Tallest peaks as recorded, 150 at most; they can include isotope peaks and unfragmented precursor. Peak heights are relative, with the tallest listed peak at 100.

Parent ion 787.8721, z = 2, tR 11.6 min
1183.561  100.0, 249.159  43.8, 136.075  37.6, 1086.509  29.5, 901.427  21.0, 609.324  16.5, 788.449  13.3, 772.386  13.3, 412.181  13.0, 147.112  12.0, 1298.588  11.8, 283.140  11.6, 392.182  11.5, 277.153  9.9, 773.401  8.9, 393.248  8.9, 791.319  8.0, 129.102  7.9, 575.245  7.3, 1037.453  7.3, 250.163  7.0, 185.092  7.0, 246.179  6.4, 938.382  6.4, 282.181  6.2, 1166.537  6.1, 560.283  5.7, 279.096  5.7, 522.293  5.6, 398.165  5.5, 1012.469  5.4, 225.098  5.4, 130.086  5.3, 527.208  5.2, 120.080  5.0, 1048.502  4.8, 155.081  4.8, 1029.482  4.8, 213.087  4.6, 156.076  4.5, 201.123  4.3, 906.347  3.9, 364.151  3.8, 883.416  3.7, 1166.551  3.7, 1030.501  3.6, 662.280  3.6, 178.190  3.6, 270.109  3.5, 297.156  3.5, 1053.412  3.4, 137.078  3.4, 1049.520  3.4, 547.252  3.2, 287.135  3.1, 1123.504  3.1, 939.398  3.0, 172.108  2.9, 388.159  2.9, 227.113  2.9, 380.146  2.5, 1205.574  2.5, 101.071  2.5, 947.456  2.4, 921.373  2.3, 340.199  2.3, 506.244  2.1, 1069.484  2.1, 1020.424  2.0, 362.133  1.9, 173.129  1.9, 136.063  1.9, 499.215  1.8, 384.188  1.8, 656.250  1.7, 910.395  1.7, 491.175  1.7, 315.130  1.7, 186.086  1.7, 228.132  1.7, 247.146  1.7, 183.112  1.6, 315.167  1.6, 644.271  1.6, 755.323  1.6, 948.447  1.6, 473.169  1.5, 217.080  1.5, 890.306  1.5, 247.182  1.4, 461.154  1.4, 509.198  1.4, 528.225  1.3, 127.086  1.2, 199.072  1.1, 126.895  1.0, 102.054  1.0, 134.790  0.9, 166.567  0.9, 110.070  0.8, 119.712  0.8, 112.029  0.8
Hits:
1. LYDPGQEYSEFVK (prob. 99%)
Modified residues: none
Chemical formula: C73H103N15O24
Precursor error: -0.2 ppm
Fragment annotation:
m/z 101.071: imm. Q
m/z 102.054: imm. E
m/z 120.080: imm. F
m/z 127.086: internal PG-CO
m/z 129.102: y_1-H2O
m/z 130.086: y_1-NH3
m/z 136.075: imm. Y
m/z 137.078: imm. Y+i
m/z 147.112: y_1
m/z 155.081: internal PG
m/z 185.092: internal DP-CO
m/z 186.086: internal GQ
m/z 199.072: internal SE-H2O
m/z 213.087: internal DP
m/z 217.080: internal SE
m/z 246.179: y_2
m/z 247.146: internal FV
m/z 247.182: y_2+i
m/z 249.159: a_2
m/z 250.163: a_2+i
m/z 270.109: internal DPG
m/z 277.153: b_2
m/z 279.096: internal YD
m/z 283.140: internal PGQ
m/z 315.130: internal GQE
m/z 362.133: internal EYS-H2O
m/z 364.151: internal SEF
m/z 380.146: internal EYS
m/z 392.182: b_3
m/z 393.248: y_3
m/z 398.165: internal DPGQ
m/z 412.181: internal PGQE
m/z 506.244: y_8-H2O^2
m/z 522.293: y_4
m/z 575.245: internal PGQEY
m/z 609.324: y_5
m/z 662.280: internal PGQEYS
m/z 772.386: y_6
m/z 883.416: y_7-H2O
m/z 901.427: y_7
m/z 1012.469: y_8-NH3
m/z 1029.482: y_8
m/z 1069.484: y_9-NH3
m/z 1086.509: y_9
m/z 1166.537: y_10-NH3
m/z 1183.561: y_10
m/z 1298.588: y_11

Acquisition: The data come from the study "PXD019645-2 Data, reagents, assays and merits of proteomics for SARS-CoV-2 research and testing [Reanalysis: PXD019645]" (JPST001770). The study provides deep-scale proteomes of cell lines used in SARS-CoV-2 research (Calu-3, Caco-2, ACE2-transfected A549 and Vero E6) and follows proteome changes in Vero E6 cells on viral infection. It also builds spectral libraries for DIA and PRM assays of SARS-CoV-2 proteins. Protease for the digest: trypsin. Mass spectrometer: Orbitrap Fusion Lumos.